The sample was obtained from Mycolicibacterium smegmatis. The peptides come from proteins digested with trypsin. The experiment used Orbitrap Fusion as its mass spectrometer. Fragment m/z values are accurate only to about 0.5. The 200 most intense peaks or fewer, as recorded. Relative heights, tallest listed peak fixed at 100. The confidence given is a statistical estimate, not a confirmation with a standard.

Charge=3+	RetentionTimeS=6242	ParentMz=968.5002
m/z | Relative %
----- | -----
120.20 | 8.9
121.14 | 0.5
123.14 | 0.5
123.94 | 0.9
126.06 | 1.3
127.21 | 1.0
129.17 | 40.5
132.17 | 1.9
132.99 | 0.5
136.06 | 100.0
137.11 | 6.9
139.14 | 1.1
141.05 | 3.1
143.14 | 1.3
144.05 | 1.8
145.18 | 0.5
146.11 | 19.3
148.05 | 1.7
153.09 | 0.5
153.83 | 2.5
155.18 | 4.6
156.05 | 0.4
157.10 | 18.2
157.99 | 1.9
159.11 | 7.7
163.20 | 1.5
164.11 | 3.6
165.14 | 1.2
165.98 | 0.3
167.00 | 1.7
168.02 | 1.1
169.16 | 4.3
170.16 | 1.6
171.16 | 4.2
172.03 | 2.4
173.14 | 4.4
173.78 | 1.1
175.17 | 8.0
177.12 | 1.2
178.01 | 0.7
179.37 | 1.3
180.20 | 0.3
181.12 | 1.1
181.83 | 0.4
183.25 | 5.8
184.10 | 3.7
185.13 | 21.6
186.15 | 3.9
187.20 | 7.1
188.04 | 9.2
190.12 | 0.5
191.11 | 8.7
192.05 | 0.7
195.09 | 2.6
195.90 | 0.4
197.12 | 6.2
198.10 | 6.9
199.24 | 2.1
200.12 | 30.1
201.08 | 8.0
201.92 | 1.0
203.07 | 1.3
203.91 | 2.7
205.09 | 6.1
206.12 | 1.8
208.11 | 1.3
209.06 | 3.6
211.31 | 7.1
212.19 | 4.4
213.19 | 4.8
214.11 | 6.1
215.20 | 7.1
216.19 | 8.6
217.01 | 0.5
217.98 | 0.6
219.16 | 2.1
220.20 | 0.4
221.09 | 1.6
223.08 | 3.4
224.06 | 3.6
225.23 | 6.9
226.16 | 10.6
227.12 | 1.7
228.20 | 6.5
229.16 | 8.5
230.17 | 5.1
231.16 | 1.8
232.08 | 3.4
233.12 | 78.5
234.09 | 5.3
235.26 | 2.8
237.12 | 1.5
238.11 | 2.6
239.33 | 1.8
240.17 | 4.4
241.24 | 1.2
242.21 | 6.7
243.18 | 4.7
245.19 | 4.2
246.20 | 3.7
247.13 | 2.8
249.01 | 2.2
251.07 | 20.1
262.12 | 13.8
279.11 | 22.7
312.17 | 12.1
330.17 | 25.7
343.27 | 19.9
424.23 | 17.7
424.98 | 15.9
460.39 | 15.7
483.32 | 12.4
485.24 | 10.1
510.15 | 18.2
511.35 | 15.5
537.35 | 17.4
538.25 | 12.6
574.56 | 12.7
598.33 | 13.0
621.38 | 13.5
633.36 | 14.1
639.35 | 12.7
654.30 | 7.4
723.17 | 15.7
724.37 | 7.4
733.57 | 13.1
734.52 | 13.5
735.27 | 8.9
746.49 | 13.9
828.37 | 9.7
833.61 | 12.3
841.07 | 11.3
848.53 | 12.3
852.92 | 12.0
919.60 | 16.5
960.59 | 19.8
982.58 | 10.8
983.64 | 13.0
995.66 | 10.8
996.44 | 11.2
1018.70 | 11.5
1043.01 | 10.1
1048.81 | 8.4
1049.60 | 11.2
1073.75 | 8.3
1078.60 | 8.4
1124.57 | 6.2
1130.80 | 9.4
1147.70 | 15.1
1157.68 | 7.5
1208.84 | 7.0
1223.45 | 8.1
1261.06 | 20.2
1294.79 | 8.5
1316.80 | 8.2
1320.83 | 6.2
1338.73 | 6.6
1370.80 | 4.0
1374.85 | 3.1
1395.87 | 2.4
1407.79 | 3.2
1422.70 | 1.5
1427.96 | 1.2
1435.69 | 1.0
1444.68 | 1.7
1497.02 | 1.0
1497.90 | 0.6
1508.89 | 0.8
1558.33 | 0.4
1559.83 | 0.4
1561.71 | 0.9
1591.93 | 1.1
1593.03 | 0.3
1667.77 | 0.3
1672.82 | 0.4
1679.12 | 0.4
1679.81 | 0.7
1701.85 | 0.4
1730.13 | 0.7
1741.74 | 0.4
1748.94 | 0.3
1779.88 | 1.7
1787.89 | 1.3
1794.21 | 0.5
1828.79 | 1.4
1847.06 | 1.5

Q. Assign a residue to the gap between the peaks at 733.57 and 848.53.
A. Delta = 114.96; match: aspartate (D) (residue mass 115.03).

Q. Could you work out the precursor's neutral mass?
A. 2902.479 Da = 3 × (m/z − 1.00728).

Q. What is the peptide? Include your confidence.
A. RPALVPVDAVEFLTGDVQYTEEMPVK (prob. 99%)

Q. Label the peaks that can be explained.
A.
120.20: imm. F
129.17: a1 or y1-H2O
136.06: imm. Y
226.16: a2
228.20: y2-H2O
229.16: y2-NH3
343.27: y3
460.39: b9++
510.15: b10++
537.35: b5
574.56: b11++
733.57: b7
833.61: y7
841.07: b16++
848.53: b8
919.60: b9
996.44: y8
1018.70: b10
1124.57: y9
1147.70: b11
1223.45: y10
1294.79: b12
1316.80: y24-H2O++
1338.73: y11
1395.87: y12
1407.79: b13